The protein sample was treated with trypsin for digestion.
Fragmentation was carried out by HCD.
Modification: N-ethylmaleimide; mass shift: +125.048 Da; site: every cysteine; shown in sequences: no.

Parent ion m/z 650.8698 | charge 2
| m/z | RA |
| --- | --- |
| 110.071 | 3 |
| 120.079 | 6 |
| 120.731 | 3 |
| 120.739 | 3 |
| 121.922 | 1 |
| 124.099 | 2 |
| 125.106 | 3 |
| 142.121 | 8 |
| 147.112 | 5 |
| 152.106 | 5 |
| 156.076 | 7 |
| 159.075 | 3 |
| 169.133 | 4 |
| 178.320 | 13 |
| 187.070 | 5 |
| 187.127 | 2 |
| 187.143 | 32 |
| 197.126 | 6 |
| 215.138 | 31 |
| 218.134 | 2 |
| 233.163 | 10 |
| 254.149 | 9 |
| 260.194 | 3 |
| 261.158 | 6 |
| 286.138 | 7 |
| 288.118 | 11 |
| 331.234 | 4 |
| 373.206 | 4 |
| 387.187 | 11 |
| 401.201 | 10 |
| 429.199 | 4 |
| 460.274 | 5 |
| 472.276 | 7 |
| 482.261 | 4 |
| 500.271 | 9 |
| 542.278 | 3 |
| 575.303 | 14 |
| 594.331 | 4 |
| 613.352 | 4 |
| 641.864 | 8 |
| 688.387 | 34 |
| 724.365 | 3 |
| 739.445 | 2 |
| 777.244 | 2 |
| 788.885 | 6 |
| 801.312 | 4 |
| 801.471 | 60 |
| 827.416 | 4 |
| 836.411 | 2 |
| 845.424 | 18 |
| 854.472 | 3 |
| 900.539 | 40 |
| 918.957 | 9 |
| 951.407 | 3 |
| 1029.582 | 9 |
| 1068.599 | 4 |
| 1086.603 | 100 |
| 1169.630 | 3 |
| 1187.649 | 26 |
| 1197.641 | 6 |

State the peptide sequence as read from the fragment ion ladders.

The neutral mass of the precursor (m/z 650.8698, 2+) is 1299.725 Da.

Starting from water plus a proton (19.018), the y series reads from the C-terminus:
y1 147.112: +128.094 = K
y2 260.194: +113.082 = L/I
y3 331.234: +71.040 = A
y4 460.274: +129.040 = E
y5 575.303: +115.029 = D
y6 688.387: +113.084 = L/I
y7 801.471: +113.084 = L/I
y8 900.539: +99.068 = V
y9 1029.582: +129.043 = E
y10 1086.603: +57.021 = G
y11 1187.649: +101.046 = T
How far from the last y ion to MH+? 113.08 = L/I

The b ladder begins at 1.007 (a proton) and is read from the N-terminus:
b2 215.138: +214.131 = perhaps L/I + T (order unknown)
b ion 401.201: +186.063 = perhaps W, or A + D, or E + G (order unknown)
b ion 500.271: +99.070 = V
b ion 613.352: +113.081 = L/I

We match the spectrum to LTGEVLLDEALK, calculated mass 1299.729 Da. The ladders do not distinguish L from I.

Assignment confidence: 0.99
Annotation: 147.112: y1; 159.075: internal TG; 187.070: internal GE; 187.143: a2; 197.126: b2-H2O; 215.138: b2; 254.149: b3-H2O; 260.194: y2; 286.138: internal GEV; 288.118: internal TGE; 331.234: y3; 373.206: a4; 387.187: internal TGEV; 401.201: b4; 429.199: internal LDEA; 460.274: y4; 472.276: a5; 482.261: b5-H2O; 500.271: b5; 575.303: y5; 594.331: y11 2+; 613.352: b6; 641.864: precursor-H2O 2+; 688.387: y6; 801.471: y7; 900.539: y8; 1029.582: y9; 1068.599: y10-H2O; 1086.603: y10; 1169.630: y11-H2O; 1187.649: y11